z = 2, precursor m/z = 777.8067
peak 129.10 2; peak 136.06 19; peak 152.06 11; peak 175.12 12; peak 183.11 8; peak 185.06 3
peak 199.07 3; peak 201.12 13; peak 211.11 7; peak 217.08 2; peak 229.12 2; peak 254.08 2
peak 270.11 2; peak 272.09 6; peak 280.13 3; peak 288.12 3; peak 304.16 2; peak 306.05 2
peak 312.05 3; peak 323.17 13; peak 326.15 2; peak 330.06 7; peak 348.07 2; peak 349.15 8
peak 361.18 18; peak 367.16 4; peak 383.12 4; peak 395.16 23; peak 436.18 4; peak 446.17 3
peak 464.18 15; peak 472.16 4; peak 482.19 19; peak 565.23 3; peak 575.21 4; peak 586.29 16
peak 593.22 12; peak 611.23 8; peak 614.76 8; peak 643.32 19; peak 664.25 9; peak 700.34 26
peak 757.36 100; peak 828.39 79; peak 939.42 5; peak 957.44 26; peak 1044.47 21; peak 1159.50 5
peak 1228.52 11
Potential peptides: {"EVS(ph)DSEAGGGPQGER": "almost certain, 99%"}
Error: -0.4 ppm
Share of listed intensity explained: 66%
Backbone bonds with an ion: 12 of 14
Species: Homo sapiens
Order not shown by the fragments: E1-V2, P11-Q12
Fragment ions:
peak 129.10 2 [unassigned]; peak 136.06 19 [unassigned]; peak 152.06 11 [unassigned]; peak 175.12 12 [y1]; peak 183.11 8 [unassigned]; peak 185.06 3 [unassigned]
peak 199.07 3 [int SE-H2O]; peak 201.12 13 [a2]; peak 211.11 7 [b2-H2O]; peak 217.08 2 [int SE]; peak 229.12 2 [b2]; peak 254.08 2 [unassigned]
peak 270.11 2 [int SEA-H2O]; peak 272.09 6 [unassigned]; peak 280.13 3 [unassigned]; peak 288.12 3 [int SEA]; peak 304.16 2 [y2]; peak 306.05 2 [unassigned]
peak 312.05 3 [unassigned]; peak 323.17 13 [unassigned]; peak 326.15 2 [unassigned]; peak 330.06 7 [unassigned]; peak 348.07 2 [unassigned]; peak 349.15 8 [unassigned]
peak 361.18 18 [y3]; peak 367.16 4 [unassigned]; peak 383.12 4 [unassigned]; peak 395.16 23 [unassigned]; peak 436.18 4 [unassigned]; peak 446.17 3 [unassigned]
peak 464.18 15 [unassigned]; peak 472.16 4 [unassigned]; peak 482.19 19 [unassigned]; peak 565.23 3 [unassigned]; peak 575.21 4 [unassigned]; peak 586.29 16 [y5]
peak 593.22 12 [unassigned]; peak 611.23 8 [unassigned]; peak 614.76 8 [y13-H3PO4^2]; peak 643.32 19 [y6]; peak 664.25 9 [unassigned]; peak 700.34 26 [y7]
peak 757.36 100 [y8]; peak 828.39 79 [y9]; peak 939.42 5 [y10-H2O]; peak 957.44 26 [y10]; peak 1044.47 21 [y11]; peak 1159.50 5 [y12]
peak 1228.52 11 [y13-H3PO4]

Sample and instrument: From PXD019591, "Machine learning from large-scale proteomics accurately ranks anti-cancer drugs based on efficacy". Derived from Homo sapiens. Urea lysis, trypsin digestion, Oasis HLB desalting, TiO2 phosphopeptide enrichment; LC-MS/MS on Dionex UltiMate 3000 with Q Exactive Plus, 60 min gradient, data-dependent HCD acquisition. Protease: trypsin. MS/MS acquired on Q Exactive Plus.